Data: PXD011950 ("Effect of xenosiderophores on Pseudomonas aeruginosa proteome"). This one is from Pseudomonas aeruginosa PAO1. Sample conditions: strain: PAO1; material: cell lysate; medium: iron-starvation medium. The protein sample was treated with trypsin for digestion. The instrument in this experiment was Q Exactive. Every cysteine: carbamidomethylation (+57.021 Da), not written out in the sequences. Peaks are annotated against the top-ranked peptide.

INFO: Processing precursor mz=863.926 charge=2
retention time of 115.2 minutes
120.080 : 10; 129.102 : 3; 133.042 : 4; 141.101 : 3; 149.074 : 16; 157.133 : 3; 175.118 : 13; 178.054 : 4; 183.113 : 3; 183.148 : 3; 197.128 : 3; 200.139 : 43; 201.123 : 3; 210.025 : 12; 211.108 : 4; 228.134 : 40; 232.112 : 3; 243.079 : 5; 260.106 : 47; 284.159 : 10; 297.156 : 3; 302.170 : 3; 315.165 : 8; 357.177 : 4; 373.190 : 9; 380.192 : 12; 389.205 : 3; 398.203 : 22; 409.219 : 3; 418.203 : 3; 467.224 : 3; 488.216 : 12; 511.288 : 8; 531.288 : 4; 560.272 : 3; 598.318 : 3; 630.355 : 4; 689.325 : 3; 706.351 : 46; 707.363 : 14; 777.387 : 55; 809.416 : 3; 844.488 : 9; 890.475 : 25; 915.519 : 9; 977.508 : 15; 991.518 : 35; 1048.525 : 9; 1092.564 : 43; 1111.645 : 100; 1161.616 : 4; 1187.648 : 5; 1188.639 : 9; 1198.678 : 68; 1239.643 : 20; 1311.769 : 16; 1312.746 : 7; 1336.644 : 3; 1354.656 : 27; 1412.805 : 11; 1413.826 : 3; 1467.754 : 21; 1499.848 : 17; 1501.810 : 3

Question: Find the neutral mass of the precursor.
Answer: In daltons, 1725.837, from (m/z − 1.00728) × 2.

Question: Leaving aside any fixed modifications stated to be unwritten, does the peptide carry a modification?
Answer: Negative.

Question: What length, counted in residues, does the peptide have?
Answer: Number of residues: 15.

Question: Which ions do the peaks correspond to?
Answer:
175.118: y1
409.219: y3
706.351: y6
777.387: y7
890.475: y8
991.518: y9
1092.564: y10
1239.643: y11
1354.656: y12
1467.754: y13
260.106: b2
373.190: b3
488.216: b4
689.325: y6-NH3
380.192: y7-H2O++
1336.644: y12-H2O
243.079: b2-NH3
232.112: a2
357.177: internal QLD
120.080: immonium F

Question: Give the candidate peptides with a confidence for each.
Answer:
1) MQLDFTTIAPAEAYR	firm
Probably mixed in: NISTLSPVATLVINER (2+, m/z 863.99): b2 228.134, b3 315.165, y3 418.203, y4 531.288, y5 630.355, y7 844.488, y8 915.519, y10 1111.645, y11 1198.678, y12 1311.769, y13 1412.805, y14 1499.848